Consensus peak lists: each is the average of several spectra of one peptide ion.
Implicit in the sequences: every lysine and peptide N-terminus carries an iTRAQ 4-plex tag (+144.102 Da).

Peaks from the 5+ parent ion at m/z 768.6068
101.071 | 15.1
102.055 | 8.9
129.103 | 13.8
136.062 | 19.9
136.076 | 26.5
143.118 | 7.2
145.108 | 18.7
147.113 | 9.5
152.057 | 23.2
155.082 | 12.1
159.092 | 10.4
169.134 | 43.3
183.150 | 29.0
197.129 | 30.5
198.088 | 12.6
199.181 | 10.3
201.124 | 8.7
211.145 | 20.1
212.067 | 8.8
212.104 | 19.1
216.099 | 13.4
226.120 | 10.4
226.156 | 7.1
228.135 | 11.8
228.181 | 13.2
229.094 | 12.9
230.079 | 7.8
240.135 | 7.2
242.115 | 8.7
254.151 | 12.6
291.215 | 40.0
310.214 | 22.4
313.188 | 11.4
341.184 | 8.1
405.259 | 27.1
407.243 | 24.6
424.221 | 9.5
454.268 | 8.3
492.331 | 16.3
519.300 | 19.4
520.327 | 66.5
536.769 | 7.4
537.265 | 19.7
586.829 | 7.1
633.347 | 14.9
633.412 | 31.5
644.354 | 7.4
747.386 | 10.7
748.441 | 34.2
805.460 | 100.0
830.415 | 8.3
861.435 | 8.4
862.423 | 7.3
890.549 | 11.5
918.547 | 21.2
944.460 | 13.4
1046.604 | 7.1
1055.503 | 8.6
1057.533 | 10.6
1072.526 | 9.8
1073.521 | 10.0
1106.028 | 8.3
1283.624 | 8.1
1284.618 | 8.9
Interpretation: VYLLDGLQSGPVLINADEQNKPNPNNNNNNK
Probability: 99%
Other contenders: nothing close
Formula: C157[13C]9H268N47[15N]3O54
Monoisotopic mass: 3837.9975 Da
Share of listed intensity explained: 71%
Backbone bonds with an ion: 15 of 30
Protein match: Ubiquitin carboxyl-terminal hydrolase UCH54 (UCH54, Q8IIJ6)
Protein positions: 231-261
Residues the ladder does not order: V1-Y2, S9-K21, P22-N23, P24-N25
Annotation: immonium Q (101.071); immonium E (102.055); immonium Y (136.076); whole tag (145.108); internal GP (155.082); internal PV-CO (169.134); internal PV (197.129); internal QS-H2O (198.088); internal PN (212.104); internal QS (216.099); internal IN (228.135); internal NN (229.094); internal SGP (242.115); internal GPV (254.151); y1 (291.215); internal PVL (310.214); internal SGPV (341.184); y2 (405.259); b2 (407.243); a3 (492.331); y3 (519.300); b3 (520.327); y8++ (536.769); y4 (633.347); b4 (633.412); internal EQNK (644.354); y5 (747.386); b5 (748.441); b6 (805.460); y6 (861.435); a7 (890.549); b7 (918.547); b8 (1046.604); y8-NH3 (1055.503); y8 (1072.526); y8 isotope (1073.521); y10 (1283.624); y10 isotope (1284.618)

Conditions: Sample organism: Plasmodium falciparum. Fragment ions were generated by HCD.